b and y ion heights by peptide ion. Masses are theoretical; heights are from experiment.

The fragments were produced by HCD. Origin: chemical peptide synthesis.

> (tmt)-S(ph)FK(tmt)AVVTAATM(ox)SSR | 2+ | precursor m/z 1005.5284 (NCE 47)
175.119 = 999 y1
262.151 = 679 y2
349.183 = 490 y3
397.169 = 120 b1

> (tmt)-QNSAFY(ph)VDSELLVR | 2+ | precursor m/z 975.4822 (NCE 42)
175.119 = 999 y1
274.187 = 170 y2
358.229 = 529 b1
387.271 = 160 y3
472.272 = 340 b2
500.355 = 340 y4
559.304 = 360 b3
629.398 = 60 y5
630.341 = 440 b4
716.430 = 899 y6
777.409 = 500 b5
831.457 = 80 y7
930.525 = 40 y8
1020.439 = 150 b6
1119.507 = 50 b7
1234.534 = 70 b8

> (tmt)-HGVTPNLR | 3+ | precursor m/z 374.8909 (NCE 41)
175.119 = 559 y1
184.118 = 999 b1²⁺
212.629 = 130 b2²⁺
250.153 = 60 y4²⁺
288.203 = 110 y2
367.229 = 320 b1
402.246 = 220 y3
424.251 = 629 b2
499.299 = 440 y4
523.319 = 90 b3
600.346 = 50 y5

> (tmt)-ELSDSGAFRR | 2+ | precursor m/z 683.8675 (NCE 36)
175.119 = 999 y1
331.220 = 160 y2
347.193 = 20 y6²⁺
359.213 = 290 b1
472.297 = 150 b2
504.765 = 30 y9²⁺
559.329 = 60 b3
596.812 = 150 b9²⁺
674.356 = 629 b4
693.379 = 220 y6
761.388 = 60 b5
808.406 = 20 y7
818.409 = 180 b6
889.446 = 260 b7
895.438 = 30 y8
1008.522 = 90 y9
1036.515 = 160 b8
1192.616 = 230 b9

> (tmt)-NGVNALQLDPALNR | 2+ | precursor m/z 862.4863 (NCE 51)
175.119 = 769 y1
289.162 = 140 y2
344.213 = 819 b1
401.235 = 939 b2
402.246 = 140 y3
473.283 = 70 y4
500.303 = 450 b3
570.336 = 799 y5
614.346 = 999 b4
685.383 = 390 b5
798.467 = 90 b6
926.526 = 30 b7

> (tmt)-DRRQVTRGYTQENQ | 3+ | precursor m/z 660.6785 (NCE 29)
147.076 = 280 y1
261.119 = 120 y2
329.203 = 120 b3²⁺
345.197 = 999 b1
393.233 = 30 b4²⁺
442.767 = 20 b5²⁺
501.298 = 50 b2
571.341 = 80 b7²⁺
740.369 = 110 y12²⁺
795.937 = 50 b11²⁺
818.419 = 819 y13²⁺
860.458 = 70 b12²⁺
917.479 = 100 b13²⁺
1323.629 = 30 y11

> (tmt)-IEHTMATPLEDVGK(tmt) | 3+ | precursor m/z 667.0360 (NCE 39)
305.182 = 350 b3²⁺
343.254 = 110 b1
355.705 = 909 b4²⁺
376.276 = 220 y1
421.226 = 240 b5²⁺
433.297 = 999 y2
456.744 = 300 b6²⁺
472.297 = 380 b2
493.790 = 50 y7²⁺
507.268 = 70 b7²⁺
532.366 = 490 y3
555.794 = 60 b8²⁺
609.356 = 330 b3
647.393 = 440 y4
710.403 = 220 b4
776.435 = 410 y5
841.444 = 170 b5
889.519 = 130 y6
912.481 = 190 b6
986.572 = 270 y7
1013.529 = 70 b7
1087.620 = 20 y8
1158.657 = 10 y9

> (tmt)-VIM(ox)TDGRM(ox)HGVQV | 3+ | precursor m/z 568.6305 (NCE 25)
246.145 = 381 y2
450.229 = 428 y8²⁺
651.828 = 333 b9²⁺
680.339 = 190 b10²⁺
729.873 = 999 b11²⁺
805.433 = 190 b5

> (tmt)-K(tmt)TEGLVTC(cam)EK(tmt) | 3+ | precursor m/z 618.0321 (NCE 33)
294.218 = 70 b1²⁺
333.178 = 120 y3²⁺
344.742 = 60 b2²⁺
376.276 = 380 y1
383.702 = 100 y4²⁺
409.263 = 350 b3²⁺
433.236 = 20 y5²⁺
437.774 = 270 b4²⁺
494.316 = 959 b5²⁺
505.318 = 270 y2
543.850 = 999 b6²⁺
587.428 = 40 b1
594.374 = 370 b7²⁺
665.349 = 400 y3
674.389 = 80 b8²⁺
738.910 = 110 b9²⁺
766.397 = 619 y4
817.518 = 20 b3
865.465 = 200 y5
874.540 = 30 b4
978.549 = 30 y6
987.624 = 90 b5
1035.571 = 120 y7
1086.692 = 70 b6
1164.613 = 20 y8
1187.740 = 20 b7
1265.661 = 30 y9

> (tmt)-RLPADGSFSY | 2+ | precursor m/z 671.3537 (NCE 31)
182.081 = 290 y1
269.113 = 320 y2
391.740 = 999 b5²⁺
420.250 = 60 b6²⁺
463.766 = 190 b7²⁺
499.355 = 90 b2
537.301 = 410 b8²⁺
580.817 = 639 b9²⁺
667.445 = 40 b4
782.472 = 190 b5
839.494 = 40 b6
843.352 = 70 y8
926.526 = 220 b7
1073.594 = 210 b8
1160.626 = 120 b9

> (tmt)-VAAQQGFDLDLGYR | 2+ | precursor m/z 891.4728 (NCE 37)
175.119 = 220 y1
329.239 = 380 b1
338.182 = 30 y2
395.204 = 80 y3
400.276 = 330 b2
471.313 = 250 b3
508.288 = 999 y4
599.371 = 220 b4
623.315 = 60 y5
727.430 = 120 b5
736.399 = 390 y6
784.451 = 80 b6
851.426 = 40 y7
931.520 = 40 b7
998.494 = 20 y8
1046.547 = 160 b8
1055.516 = 90 y9
1159.631 = 20 b9
1183.574 = 40 y10
1274.658 = 130 b10
1311.633 = 30 y11
1382.670 = 80 y12
1387.742 = 10 b11
1444.763 = 20 b12
1453.707 = 150 y13

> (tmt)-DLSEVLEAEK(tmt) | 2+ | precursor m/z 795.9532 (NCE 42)
345.197 = 999 b1
376.276 = 400 y1
458.281 = 250 b2
459.279 = 30 y6²⁺
505.318 = 140 y2
545.313 = 250 b3
576.355 = 210 y3
674.356 = 629 b4
705.398 = 110 y4
773.424 = 300 b5
818.482 = 90 y5
886.508 = 120 b6
917.551 = 40 y6
1015.551 = 100 b7
1046.593 = 10 y7
1086.588 = 30 b8
1133.625 = 20 y8
1215.631 = 20 b9
1246.709 = 10 y9